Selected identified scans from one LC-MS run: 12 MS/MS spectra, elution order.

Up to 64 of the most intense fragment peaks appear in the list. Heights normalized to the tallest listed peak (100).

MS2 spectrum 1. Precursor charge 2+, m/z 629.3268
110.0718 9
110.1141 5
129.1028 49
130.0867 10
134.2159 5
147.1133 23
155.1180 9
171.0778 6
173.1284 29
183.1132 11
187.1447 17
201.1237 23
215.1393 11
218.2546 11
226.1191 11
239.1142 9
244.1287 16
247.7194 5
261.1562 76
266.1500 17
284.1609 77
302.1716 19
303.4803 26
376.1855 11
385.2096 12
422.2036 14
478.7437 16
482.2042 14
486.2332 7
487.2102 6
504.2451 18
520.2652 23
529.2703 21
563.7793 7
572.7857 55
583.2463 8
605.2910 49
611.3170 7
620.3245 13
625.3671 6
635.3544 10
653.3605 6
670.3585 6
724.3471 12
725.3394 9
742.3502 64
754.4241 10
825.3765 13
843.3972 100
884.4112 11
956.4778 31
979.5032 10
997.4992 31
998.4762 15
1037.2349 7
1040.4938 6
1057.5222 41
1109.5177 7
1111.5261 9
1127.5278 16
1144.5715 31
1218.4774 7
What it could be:
1. ISTLTHTQDNK, 99%
Modifications: none
Chemical formula: C52H88N16O20
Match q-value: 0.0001
Taxon: Drosophila melanogaster
Interpreted peaks: 110.0718 -> H immonium, 129.1028 -> y1-18, 130.0867 -> y1-17, 147.1133 -> y1, 173.1284 -> a2, 183.1132 -> b2-18, 187.1447 -> int(TL-28), 201.1237 -> b2, 215.1393 -> int(TL), 239.1142 -> int(TH), 244.1287 -> y2-17, 261.1562 -> y2, 284.1609 -> b3-18, 302.1716 -> b3, 376.1855 -> y3, 422.2036 -> y7^2+, 478.7437 -> y8^2+, 482.2042 -> int(HTQD), 486.2332 -> y4-18, 487.2102 -> y4-17, 504.2451 -> y4, 520.2652 -> y9-18^2+, 529.2703 -> y9^2+, 563.7793 -> y10-18^2+, 572.7857 -> y10^2+, 605.2910 -> y5, 620.3245 -> prec-18^2+, 625.3671 -> a6, 635.3544 -> b6-18, 653.3605 -> b6, 724.3471 -> y6-18, 742.3502 -> y6, 825.3765 -> y7-18, 843.3972 -> y7, 956.4778 -> y8, 997.4992 -> b9, 1040.4938 -> y9-17, 1057.5222 -> y9, 1111.5261 -> b10, 1127.5278 -> y10-17, 1144.5715 -> y10

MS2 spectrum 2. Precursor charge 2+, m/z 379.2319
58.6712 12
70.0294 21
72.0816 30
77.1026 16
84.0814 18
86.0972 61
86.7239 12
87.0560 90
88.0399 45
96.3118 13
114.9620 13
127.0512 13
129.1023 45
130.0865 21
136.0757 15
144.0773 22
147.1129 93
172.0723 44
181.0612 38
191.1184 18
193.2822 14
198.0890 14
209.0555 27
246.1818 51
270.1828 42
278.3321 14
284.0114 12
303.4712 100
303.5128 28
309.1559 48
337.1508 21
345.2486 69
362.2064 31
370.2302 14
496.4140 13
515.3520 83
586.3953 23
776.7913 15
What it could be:
1. NGAGIVVK, 99%
Modifications: none
Chemical formula: C33H60N10O10
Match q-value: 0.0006
Taxon: Drosophila melanogaster
Interpreted peaks: 72.0816 -> V immonium, 84.0814 -> K-17 immonium, 86.0972 -> L/I immonium, 87.0560 -> a1, 129.1023 -> y1-18, 130.0865 -> y1-17, 144.0773 -> a2, 147.1129 -> y1, 172.0723 -> b2, 246.1818 -> y2, 270.1828 -> int(GIV), 345.2486 -> y3, 370.2302 -> prec-18^2+, 515.3520 -> y5, 586.3953 -> y6

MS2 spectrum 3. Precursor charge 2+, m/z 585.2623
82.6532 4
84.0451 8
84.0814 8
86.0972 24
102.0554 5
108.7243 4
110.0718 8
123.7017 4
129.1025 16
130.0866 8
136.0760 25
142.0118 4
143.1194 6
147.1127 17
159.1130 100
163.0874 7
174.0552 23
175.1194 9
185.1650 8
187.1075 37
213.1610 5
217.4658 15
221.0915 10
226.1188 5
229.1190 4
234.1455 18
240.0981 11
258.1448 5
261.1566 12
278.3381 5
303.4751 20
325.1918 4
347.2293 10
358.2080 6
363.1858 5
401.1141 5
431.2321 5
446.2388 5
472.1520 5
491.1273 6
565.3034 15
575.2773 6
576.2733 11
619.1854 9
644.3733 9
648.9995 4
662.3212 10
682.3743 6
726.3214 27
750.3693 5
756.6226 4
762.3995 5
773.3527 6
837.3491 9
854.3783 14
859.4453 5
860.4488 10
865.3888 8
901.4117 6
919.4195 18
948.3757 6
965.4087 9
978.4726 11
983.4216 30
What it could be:
1. SVEQC[+58.0055]AM[+15.9949]ISK, 90%
Taxon: Drosophila melanogaster
Interpreted peaks: 84.0451 -> E-18 immonium, 84.0814 -> K-17 immonium, 86.0972 -> L/I immonium, 102.0554 -> E immonium, 129.1025 -> y1-18, 130.0866 -> y1-17, 147.1127 -> y1, 159.1130 -> a2, 187.1075 -> b2, 229.1190 -> int(VE), 234.1455 -> y2, 347.2293 -> y3, 565.3034 -> y5, 662.3212 -> y6-64, 726.3214 -> y6, 837.3491 -> y7-17, 854.3783 -> y7, 919.4195 -> y8-64, 965.4087 -> y8-18, 983.4216 -> y8

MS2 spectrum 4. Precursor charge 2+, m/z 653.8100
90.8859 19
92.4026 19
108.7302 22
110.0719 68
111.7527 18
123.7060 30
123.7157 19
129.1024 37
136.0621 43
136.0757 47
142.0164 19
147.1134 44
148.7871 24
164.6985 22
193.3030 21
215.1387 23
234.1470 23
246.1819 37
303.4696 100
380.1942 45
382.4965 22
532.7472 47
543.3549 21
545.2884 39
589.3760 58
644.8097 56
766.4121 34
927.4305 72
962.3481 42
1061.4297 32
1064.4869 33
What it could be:
1. ELHC[+58.0055]SNGYVVK, 90%
Interpreted peaks: 110.0719 -> H immonium, 129.1024 -> y1-18, 136.0757 -> Y immonium, 147.1134 -> y1, 215.1387 -> a2, 246.1819 -> y2, 380.1942 -> b3, 532.7472 -> y9^2+, 644.8097 -> prec-18^2+, 766.4121 -> y7, 927.4305 -> y8, 1061.4297 -> b9, 1064.4869 -> y9

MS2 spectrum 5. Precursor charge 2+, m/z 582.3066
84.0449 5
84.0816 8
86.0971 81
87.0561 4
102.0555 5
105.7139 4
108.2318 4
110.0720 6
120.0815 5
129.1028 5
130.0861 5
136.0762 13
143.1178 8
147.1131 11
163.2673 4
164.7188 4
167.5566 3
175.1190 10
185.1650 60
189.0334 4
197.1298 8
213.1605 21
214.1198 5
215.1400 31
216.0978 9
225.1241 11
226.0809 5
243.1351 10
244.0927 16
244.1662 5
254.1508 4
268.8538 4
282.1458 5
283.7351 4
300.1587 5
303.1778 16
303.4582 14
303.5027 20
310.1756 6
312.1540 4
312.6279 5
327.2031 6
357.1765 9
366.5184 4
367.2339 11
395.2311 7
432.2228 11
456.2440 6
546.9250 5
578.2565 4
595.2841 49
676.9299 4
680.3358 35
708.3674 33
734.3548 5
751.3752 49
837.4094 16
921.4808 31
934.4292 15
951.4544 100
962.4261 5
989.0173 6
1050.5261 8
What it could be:
1. LVNEIYEQR, 99%
Modifications: none
Chemical formula: C51H82N14O17
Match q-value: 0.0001
Interpreted peaks: 84.0449 -> E-18 immonium, 86.0971 -> L/I immonium, 87.0561 -> N immonium, 102.0555 -> E immonium, 136.0762 -> Y immonium, 175.1190 -> y1, 185.1650 -> a2, 213.1605 -> b2, 214.1198 -> int(VN), 215.1400 -> int(EI-28), 216.0978 -> int(NE-28), 225.1241 -> int(EI-18), 226.0809 -> int(NE-18), 243.1351 -> int(EI), 244.0927 -> int(NE), 303.1778 -> y2, 310.1756 -> b3-17, 327.2031 -> b3, 357.1765 -> int(NEI), 432.2228 -> y3, 456.2440 -> b4, 578.2565 -> y4-17, 595.2841 -> y4, 708.3674 -> y5, 837.4094 -> y6, 934.4292 -> y7-17, 951.4544 -> y7, 1050.5261 -> y8

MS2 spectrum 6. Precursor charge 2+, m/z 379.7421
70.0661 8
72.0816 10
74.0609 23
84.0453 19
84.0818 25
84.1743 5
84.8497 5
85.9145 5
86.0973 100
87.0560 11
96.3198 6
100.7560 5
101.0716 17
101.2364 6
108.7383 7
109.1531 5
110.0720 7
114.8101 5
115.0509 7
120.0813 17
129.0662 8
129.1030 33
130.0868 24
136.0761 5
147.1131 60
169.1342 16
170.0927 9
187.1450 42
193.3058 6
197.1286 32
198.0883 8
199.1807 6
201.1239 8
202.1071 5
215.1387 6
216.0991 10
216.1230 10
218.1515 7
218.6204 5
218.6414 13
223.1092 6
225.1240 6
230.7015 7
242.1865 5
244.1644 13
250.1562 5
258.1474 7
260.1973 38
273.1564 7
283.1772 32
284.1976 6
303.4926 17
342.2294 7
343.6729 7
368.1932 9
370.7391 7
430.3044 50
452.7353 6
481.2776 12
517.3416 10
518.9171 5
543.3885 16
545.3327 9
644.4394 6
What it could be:
1. GGTIGILK, 98%
Modifications: none
Chemical formula: C34H63N9O10
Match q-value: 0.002
Taxon: Drosophila melanogaster
Interpreted peaks: 74.0609 -> T immonium, 84.0818 -> K-17 immonium, 86.0973 -> L/I immonium, 87.0560 -> a2, 115.0509 -> b2, 129.1030 -> y1-18, 130.0868 -> y1-17, 147.1131 -> y1, 187.1450 -> int(TI-28), 197.1286 -> int(TI-18), 198.0883 -> b3-18, 215.1387 -> int(TI), 216.0991 -> b3, 242.1865 -> y2-18, 260.1973 -> y2, 284.1976 -> int(IGI), 342.2294 -> y7-18^2+, 368.1932 -> b5-18, 370.7391 -> prec-18^2+, 430.3044 -> y4, 481.2776 -> b6-18, 543.3885 -> y5, 644.4394 -> y6

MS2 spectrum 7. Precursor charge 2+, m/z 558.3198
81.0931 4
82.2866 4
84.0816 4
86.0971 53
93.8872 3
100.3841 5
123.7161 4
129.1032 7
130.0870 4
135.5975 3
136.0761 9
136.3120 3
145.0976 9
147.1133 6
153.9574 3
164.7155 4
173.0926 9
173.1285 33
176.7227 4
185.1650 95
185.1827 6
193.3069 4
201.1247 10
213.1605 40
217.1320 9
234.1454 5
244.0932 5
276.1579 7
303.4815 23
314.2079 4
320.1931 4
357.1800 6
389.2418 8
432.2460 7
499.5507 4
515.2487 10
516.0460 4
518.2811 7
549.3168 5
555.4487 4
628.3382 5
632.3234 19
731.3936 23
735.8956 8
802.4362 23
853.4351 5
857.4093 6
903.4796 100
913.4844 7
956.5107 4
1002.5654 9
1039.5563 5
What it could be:
1. LVTAVNEIEK, 99%
Modifications: none
Chemical formula: C49H86N12O17
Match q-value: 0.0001
Taxon: Drosophila melanogaster
Interpreted peaks: 84.0816 -> K-17 immonium, 86.0971 -> L/I immonium, 129.1032 -> y1-18, 130.0870 -> y1-17, 145.0976 -> int(TA-28), 147.1133 -> y1, 173.0926 -> int(TA), 173.1285 -> int(VT-28), 185.1650 -> a2, 201.1247 -> int(VT), 213.1605 -> b2, 244.0932 -> int(NE), 276.1579 -> y2, 314.2079 -> b3, 357.1800 -> int(NEI), 389.2418 -> y3, 518.2811 -> y4, 549.3168 -> prec-18^2+, 632.3234 -> y5, 731.3936 -> y6, 802.4362 -> y7, 903.4796 -> y8, 1002.5654 -> y9

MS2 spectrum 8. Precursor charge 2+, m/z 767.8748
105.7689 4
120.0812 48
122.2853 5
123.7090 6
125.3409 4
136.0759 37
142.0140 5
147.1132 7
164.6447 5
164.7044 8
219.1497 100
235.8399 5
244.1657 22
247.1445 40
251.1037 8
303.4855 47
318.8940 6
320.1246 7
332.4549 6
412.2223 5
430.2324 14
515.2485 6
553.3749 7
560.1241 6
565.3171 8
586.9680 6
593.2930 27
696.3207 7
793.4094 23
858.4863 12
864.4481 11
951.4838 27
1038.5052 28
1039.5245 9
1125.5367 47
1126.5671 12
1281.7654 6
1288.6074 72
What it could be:
1. FVYSSSATVYGEPK, 99%
Modifications: none
Chemical formula: C71H103N15O23
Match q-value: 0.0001
Taxon: Drosophila melanogaster
Interpreted peaks: 120.0812 -> F immonium, 136.0759 -> Y immonium, 147.1132 -> y1, 219.1497 -> a2, 244.1657 -> y2, 247.1445 -> b2, 251.1037 -> int(YS), 412.2223 -> y4-18, 430.2324 -> y4, 593.2930 -> y5, 793.4094 -> y7, 864.4481 -> y8, 951.4838 -> y9, 1038.5052 -> y10, 1125.5367 -> y11, 1288.6074 -> y12

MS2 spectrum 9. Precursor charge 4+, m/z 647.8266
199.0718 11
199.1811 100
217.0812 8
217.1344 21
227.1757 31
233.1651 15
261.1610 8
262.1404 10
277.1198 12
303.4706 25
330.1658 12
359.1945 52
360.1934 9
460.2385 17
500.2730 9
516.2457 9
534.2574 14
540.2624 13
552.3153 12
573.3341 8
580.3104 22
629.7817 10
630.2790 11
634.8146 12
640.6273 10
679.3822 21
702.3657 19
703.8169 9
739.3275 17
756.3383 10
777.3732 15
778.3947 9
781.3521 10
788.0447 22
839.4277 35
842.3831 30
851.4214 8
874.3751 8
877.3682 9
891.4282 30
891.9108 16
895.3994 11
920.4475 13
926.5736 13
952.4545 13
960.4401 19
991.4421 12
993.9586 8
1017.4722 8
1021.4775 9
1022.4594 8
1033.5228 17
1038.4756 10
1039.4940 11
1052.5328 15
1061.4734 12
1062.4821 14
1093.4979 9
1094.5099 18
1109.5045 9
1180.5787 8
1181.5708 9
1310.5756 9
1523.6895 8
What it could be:
1. IIIDTLHVGDAGDSENVHELTPDK, 99%
Modifications: none
Chemical formula: C111H178N30O41
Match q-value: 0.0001
Taxon: Drosophila melanogaster
Interpreted peaks: 199.0718 -> int(DT-18), 199.1811 -> a2, 217.0812 -> int(DT), 227.1757 -> b2, 262.1404 -> y2, 330.1658 -> int(IDT), 359.1945 -> y3, 460.2385 -> y4, 573.3341 -> y5, 634.8146 -> y11^2+, 640.6273 -> y18^3+, 702.3657 -> y6, 756.3383 -> y14^2+, 788.0447 -> y22^3+, 839.4277 -> y7, 842.3831 -> y16^2+, 891.9108 -> y17^2+, 960.4401 -> y18^2+, 1052.5328 -> y9, 1181.5708 -> y10

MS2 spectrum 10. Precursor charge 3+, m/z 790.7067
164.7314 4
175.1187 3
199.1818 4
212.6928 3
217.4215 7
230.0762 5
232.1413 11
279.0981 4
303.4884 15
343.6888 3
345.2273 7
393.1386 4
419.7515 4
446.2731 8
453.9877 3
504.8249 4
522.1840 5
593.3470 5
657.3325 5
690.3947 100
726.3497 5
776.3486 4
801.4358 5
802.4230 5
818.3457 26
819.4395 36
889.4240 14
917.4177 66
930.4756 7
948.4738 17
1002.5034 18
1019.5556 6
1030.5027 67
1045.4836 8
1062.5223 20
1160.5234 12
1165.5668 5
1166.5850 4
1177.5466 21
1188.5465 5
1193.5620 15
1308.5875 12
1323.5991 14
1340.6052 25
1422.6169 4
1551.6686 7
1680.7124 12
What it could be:
1. TSRPNTC[+58.0055]VIYDNEEPFTIGR, 90%
Taxon: Drosophila melanogaster
Interpreted peaks: 175.1187 -> y1, 230.0762 -> int(DN), 232.1413 -> y2, 279.0981 -> int(YD), 345.2273 -> y3, 393.1386 -> int(YDN), 446.2731 -> y4, 522.1840 -> int(YDNE), 593.3470 -> y5, 657.3325 -> b6, 690.3947 -> y6, 776.3486 -> b13^2+, 801.4358 -> y7-18, 802.4230 -> y7-17, 818.3457 -> b7, 819.4395 -> y7, 889.4240 -> a8, 917.4177 -> b8, 930.4756 -> y8-18, 948.4738 -> y8, 1002.5034 -> a9, 1030.5027 -> b9, 1045.4836 -> y9-17, 1062.5223 -> y9, 1160.5234 -> y10-17, 1165.5668 -> a10, 1177.5466 -> y10, 1193.5620 -> b10, 1308.5875 -> b11, 1323.5991 -> y11-17, 1340.6052 -> y11, 1422.6169 -> b12, 1551.6686 -> b13, 1680.7124 -> b14

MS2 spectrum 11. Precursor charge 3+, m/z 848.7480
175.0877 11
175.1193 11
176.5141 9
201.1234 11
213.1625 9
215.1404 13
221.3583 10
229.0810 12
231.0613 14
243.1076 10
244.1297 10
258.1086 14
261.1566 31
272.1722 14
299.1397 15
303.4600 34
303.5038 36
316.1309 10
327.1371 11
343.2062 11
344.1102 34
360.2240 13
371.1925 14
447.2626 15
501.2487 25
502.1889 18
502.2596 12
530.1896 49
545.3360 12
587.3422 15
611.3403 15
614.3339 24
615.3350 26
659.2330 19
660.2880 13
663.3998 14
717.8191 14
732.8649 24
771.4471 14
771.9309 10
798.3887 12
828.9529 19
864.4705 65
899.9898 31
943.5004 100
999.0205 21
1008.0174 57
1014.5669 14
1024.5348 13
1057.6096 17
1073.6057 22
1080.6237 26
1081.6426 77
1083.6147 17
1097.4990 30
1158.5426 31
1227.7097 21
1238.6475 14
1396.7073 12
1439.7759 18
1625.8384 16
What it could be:
1. [Acetyl]-ADDWESAADSEVVIRPTAAASVNK, 99%
Modifications: acetylation on the N-terminus
Chemical formula: C108H170N30O41
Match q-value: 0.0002
Taxon: Drosophila melanogaster
Interpreted peaks: 229.0810 -> b2, 244.1297 -> y2-17, 258.1086 -> int(AAD), 261.1566 -> y2, 344.1102 -> b3, 360.2240 -> y3, 530.1896 -> b4, 659.2330 -> b5, 663.3998 -> y13^2+, 828.9529 -> y16^2+, 864.4705 -> y17^2+, 899.9898 -> y18^2+, 943.5004 -> y19^2+, 999.0205 -> y20-18^2+, 1008.0174 -> y20^2+, 1014.5669 -> y10

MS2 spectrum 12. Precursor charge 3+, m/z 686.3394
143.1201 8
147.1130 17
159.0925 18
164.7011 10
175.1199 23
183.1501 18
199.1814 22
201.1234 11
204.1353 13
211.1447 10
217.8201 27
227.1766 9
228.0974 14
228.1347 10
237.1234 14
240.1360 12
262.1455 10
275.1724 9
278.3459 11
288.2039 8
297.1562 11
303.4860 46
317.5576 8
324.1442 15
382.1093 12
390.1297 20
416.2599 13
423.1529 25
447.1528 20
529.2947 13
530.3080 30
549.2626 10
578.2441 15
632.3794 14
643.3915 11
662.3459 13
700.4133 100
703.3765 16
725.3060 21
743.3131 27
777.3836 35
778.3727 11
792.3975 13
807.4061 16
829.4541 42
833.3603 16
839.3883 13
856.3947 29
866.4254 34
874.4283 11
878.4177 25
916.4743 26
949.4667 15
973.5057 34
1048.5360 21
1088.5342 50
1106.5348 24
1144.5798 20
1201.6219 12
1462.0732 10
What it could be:
1. M[Oxidation]SM[Oxidation]LTFLLDGSEGLNQIR, 99%
Modifications: oxidation on M1 and oxidation on M3
Chemical formula: C87H145N23O30S2
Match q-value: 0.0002
Taxon: Drosophila melanogaster
Interpreted peaks: 175.1199 -> y1, 288.2039 -> y2, 382.1093 -> b3, 416.2599 -> y3, 530.3080 -> y4, 643.3915 -> y5, 700.4133 -> y6, 725.3060 -> b6-18, 743.3131 -> b6, 792.3975 -> b7-64, 829.4541 -> y7, 856.3947 -> b7, 916.4743 -> y8, 973.5057 -> y9, 1088.5342 -> y10, 1201.6219 -> y11

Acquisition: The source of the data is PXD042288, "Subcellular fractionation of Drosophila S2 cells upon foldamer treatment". The material is from Drosophila melanogaster. Recorded for this sample: material: cultured cells; medium: Schneider's Drosophila medium; time: 48 h. Enzymatic digestion was performed using trypsin. Instrument = Q Exactive HF; fragmentation = HCD.